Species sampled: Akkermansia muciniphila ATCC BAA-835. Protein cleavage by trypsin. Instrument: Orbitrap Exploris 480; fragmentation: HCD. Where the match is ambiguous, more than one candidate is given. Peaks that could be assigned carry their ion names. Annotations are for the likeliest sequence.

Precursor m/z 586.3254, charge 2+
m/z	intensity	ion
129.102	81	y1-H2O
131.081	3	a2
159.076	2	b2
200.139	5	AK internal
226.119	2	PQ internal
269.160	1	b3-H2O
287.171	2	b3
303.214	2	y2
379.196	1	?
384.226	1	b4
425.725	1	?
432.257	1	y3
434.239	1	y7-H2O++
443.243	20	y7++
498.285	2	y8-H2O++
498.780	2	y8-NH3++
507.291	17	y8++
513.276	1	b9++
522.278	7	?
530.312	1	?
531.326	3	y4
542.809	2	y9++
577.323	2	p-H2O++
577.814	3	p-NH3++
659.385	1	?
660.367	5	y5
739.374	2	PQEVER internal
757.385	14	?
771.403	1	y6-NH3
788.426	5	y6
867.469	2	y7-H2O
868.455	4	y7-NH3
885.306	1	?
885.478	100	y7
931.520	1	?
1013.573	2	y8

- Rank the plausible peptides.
  SAKPQEVERK
Certainty: 99%

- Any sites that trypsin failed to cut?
  It contains 1, located after R9.

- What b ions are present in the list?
  b2, b3, b4 and b9.